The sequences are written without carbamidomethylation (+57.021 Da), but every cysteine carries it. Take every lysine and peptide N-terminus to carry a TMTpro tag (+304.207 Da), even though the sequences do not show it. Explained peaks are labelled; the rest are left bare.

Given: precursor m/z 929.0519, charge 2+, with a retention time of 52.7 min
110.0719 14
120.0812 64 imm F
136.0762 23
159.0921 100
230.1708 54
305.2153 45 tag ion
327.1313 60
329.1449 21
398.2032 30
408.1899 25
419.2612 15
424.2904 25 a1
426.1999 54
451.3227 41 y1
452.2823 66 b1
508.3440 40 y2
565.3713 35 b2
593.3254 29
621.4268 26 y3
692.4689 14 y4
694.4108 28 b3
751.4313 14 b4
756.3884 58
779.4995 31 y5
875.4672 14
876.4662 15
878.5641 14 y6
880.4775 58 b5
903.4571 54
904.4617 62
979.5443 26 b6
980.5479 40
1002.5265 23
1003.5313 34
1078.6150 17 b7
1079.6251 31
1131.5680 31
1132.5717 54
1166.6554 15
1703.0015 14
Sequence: FIEGEVVSALGK
Probability correct: 90%
PTMs: only the fixed ones
Molecular formula: C73[13C]14H143N15[15N]4O24
Mass error: -0.6 ppm
Share of listed intensity explained: 39%
Bond coverage: 11 of 11
Protein's organism: Mus musculus
Observed mass: 1856.089 Da
Order not fixed by the main ion series: none

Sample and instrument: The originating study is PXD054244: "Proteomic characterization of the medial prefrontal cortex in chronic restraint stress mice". Material from Mus musculus was analysed. Sample details: material: medial prefrontal cortex. The peptides come from proteins digested with trypsin. Mass spectrometer used: Orbitrap Fusion Lumos.